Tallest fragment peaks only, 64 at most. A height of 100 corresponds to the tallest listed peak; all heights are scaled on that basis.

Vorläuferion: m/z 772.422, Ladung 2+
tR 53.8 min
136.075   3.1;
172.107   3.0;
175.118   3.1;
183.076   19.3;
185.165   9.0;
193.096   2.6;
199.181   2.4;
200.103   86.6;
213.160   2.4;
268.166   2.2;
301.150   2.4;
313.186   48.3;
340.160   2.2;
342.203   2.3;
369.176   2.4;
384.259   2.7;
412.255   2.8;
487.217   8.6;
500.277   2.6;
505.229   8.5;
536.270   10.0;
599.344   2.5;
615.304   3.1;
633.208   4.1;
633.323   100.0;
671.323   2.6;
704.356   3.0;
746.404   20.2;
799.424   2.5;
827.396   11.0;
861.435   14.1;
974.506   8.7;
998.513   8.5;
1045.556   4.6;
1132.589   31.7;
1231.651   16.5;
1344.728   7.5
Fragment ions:
- 536.270: y4
- 633.323: y5
- 746.404: y6
- 861.435: y7
- 974.506: y8
- 1045.556: y9
- 1132.589: y10
- 1231.651: y11
- 1344.728: y12
- 200.103: b2
- 313.186: b3
- 412.255: b4
- 183.076: b2-NH3
- 172.107: a2
- 384.259: a4
- 185.165: internal LV-CO
- 213.160: internal LV
- 342.203: internal LDL
- 487.217: internal PPYE
- 136.075: immonium Y
Shortlist:
- AQLVSALDLPPYEK, near certain, 99%
Calculated monoisotopic mass: 1542.8294 Da
Explained intensity: 86%
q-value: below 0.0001
Protein: Oxppcycle protein (RAM_14255, A0A9R0U838)
Species: Amycolatopsis mediterranei
Measured neutral mass: 1542.829 Da
Order not shown by the fragments: A1-Q2, P11-K14

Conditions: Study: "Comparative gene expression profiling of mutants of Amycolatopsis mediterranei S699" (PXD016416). Sample source (organism): Amycolatopsis mediterranei S699. Proteolysis: trypsin. Instrument for these spectra: Q Exactive.